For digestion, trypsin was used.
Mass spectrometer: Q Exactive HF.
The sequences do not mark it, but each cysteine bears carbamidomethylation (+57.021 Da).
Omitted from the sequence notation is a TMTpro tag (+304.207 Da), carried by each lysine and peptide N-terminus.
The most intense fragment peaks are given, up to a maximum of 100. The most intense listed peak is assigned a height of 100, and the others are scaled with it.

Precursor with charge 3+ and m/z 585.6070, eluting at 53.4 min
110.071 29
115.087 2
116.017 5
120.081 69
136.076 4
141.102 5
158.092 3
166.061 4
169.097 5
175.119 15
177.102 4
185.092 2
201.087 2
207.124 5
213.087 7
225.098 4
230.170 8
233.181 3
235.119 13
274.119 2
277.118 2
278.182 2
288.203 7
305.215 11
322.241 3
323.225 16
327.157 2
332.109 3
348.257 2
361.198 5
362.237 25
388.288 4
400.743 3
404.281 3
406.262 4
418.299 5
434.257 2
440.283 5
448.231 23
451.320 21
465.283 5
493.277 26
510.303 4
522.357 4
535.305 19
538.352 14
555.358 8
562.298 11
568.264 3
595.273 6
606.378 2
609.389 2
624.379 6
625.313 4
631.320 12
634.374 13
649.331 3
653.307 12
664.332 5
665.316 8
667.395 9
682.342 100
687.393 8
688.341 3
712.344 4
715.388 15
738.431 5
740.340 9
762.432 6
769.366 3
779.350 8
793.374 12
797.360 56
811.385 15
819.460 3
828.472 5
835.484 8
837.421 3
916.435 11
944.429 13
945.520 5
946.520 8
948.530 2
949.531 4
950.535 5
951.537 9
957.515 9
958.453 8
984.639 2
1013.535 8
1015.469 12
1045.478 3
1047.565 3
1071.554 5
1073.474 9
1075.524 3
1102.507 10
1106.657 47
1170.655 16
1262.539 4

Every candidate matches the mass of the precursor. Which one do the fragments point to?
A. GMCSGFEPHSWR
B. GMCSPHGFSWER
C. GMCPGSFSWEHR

Selected: A, GMCSGFEPHSWR. Match counts for b and y ions: 16 for A, 8 for B and 6 for C.

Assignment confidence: 99%
Matched peaks:
110.07,imm(H)
120.08,imm(F)
158.09,y1-NH3
175.12,y1
207.12,int(PH-CO)
225.10,int(HS)
235.12,int(PH)
274.12,int(SW)
277.12,int(FE)
305.22,intact tag
361.20,y2
362.24,b1
448.23,y3
465.28,a2
493.28,b2
568.26,y4-NH3
625.31,a3
653.31,b3
664.33,y5-H2O
665.32,y5-NH3
682.34,y5
712.34,a4
740.34,b4
769.37,a5
779.35,b5-H2O
793.37,y6-H2O
797.36,b5
811.39,y6
916.44,a6
944.43,b6
958.45,y7
1015.47,y8
1045.48,a7
1073.47,b7
1102.51,y9
1262.54,y10